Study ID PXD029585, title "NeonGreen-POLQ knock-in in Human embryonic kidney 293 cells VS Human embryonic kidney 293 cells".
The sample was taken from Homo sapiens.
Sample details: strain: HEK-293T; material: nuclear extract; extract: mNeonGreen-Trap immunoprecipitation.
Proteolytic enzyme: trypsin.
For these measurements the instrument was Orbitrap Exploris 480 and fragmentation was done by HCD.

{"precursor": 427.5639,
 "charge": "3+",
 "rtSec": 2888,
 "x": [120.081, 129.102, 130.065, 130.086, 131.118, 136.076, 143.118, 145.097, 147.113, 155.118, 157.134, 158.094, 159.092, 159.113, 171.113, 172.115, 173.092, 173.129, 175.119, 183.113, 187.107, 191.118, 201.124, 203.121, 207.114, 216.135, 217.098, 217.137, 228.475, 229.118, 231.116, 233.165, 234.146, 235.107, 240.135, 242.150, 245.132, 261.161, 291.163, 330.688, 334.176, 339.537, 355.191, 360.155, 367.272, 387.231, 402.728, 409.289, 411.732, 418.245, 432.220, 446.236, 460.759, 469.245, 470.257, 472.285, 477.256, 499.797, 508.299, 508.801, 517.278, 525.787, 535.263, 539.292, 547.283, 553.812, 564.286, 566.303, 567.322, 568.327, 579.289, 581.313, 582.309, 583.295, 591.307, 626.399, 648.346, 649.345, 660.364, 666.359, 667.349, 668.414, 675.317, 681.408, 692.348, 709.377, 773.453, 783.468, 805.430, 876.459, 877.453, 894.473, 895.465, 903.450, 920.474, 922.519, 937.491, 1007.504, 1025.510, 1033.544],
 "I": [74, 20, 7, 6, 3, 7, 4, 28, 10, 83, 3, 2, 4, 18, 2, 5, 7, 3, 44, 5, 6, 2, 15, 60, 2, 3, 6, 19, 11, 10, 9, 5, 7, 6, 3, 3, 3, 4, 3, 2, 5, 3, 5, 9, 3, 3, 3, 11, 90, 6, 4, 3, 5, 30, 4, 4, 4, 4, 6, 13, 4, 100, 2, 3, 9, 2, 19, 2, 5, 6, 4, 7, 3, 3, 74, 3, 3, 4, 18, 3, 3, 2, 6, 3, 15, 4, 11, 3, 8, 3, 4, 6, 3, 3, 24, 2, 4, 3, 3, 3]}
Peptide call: VMLDLQSYRR (0.99)
Formula: C55H93N17O16S
Bond coverage: 7 of 9
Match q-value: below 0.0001
Peak identities:
immonium Y 136.076
y1-NH3 158.094
y1 175.119
internal LD-CO 201.124
a2 203.121
internal ML-CO 217.137
internal LD 229.118
b2 231.116
internal LQ 242.150
internal ML 245.132
y4^2 291.163
y5^2 355.191
internal MLD 360.155
y6-H2O^2 402.728
y6^2 411.732
y7^2 469.245
internal LDLQ 470.257
y3-NH3 477.256
y8-NH3^2 517.278
y8^2 525.787
internal QSYR 535.263
y4-NH3 564.286
y4 581.313
y9^2 591.307
y5-NH3 692.348
y5 709.377
y6-NH3 805.430
y7 937.491
y8-NH3 1033.544